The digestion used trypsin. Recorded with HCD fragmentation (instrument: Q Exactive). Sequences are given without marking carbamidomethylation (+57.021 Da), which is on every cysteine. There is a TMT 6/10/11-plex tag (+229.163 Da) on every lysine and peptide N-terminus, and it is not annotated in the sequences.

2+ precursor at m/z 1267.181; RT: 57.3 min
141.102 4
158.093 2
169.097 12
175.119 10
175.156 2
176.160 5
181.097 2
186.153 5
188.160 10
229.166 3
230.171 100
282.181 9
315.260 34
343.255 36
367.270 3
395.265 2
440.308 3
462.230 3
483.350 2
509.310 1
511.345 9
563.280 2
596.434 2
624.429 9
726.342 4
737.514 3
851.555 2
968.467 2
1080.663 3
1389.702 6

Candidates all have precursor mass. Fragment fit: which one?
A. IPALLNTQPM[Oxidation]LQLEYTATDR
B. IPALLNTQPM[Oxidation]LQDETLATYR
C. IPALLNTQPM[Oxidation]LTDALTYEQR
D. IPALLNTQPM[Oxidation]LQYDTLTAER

IPALLNTQPM[Oxidation]LQLEYTATDR, choice A. Count of matched b and y ions: 12 for A, 9 for B, 8 for C and 9 for D.

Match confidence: 99%
What each peak is:
m/z 230.171: tag ion
m/z 343.255: b1+
m/z 315.260: a1+
m/z 169.097: int. PA
m/z 175.119: y1+
m/z 511.345: b3+
m/z 624.429: b4+
m/z 282.181: int. PAL
m/z 1389.702: y12-CH4SO+
m/z 141.102: int. PA-CO
m/z 726.342: y6+
m/z 737.514: b5+
m/z 440.308: b2+
m/z 462.230: y4+
m/z 1080.663: b8+
m/z 563.280: y5+
m/z 851.555: b6+
m/z 596.434: a4+
m/z 158.093: y1-NH3+
m/z 483.350: a3+
m/z 968.467: y8+
m/z 395.265: int. PALL
m/z 509.310: int. PALLN